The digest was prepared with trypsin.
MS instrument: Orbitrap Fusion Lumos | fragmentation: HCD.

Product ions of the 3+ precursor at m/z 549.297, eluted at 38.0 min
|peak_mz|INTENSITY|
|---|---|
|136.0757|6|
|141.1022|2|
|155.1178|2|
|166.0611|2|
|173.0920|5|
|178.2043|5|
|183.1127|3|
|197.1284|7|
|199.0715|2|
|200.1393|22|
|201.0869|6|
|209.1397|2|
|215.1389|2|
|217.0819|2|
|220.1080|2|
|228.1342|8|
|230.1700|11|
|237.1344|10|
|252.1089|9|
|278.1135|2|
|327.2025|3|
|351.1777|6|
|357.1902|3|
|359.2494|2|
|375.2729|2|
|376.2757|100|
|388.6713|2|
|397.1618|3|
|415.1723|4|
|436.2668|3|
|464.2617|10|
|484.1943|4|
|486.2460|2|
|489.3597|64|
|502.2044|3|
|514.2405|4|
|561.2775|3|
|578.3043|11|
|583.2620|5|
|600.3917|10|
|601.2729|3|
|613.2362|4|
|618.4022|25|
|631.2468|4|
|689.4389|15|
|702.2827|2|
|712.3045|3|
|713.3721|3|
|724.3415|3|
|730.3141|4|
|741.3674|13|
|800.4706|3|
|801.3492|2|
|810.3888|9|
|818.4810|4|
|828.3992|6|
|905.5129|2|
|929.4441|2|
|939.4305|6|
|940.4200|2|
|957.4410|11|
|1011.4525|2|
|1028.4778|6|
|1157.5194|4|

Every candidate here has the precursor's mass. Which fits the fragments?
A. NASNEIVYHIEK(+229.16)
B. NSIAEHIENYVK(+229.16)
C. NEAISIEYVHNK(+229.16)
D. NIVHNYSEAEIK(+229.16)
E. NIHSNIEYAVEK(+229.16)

Answer: D (NIVHNYSEAEIK(+229.16)). Matched b and y ions stand at 3 for A, 1 for B, 1 for C, 15 for D and 2 for E.

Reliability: 0.99
Fragment matches:
136.0757: immonium Y
173.0920: internal-EA-CO
199.0715: internal-SE-H2O
200.1393: a2+
201.0869: internal-EA
209.1397: internal-VH-CO
217.0819: internal-SE
228.1342: b2+
230.1700: cleaved tag
237.1344: internal-VH
252.1089: internal-HN
278.1135: internal-NY
327.2025: b3+
351.1777: internal-VHN
359.2494: y1-NH3+
376.2757: y1+
415.1723: internal-HNY
436.2668: a4+
464.2617: b4+
489.3597: y2+
502.2044: internal-HNYS
514.2405: internal-VHNY
561.2775: b5-NH3+
578.3043: b5+
600.3917: y3-H2O+
618.4022: y3+
689.4389: y4+
713.3721: a6+
724.3415: b6-NH3+
741.3674: b6+
800.4706: y5-H2O+
810.3888: b7-H2O+
818.4810: y5+
828.3992: b7+
905.5129: y6+
929.4441: a8+
939.4305: b8-H2O+
940.4200: b8-NH3+
957.4410: b8+
1011.4525: b9-NH3+
1028.4778: b9+
1157.5194: b10+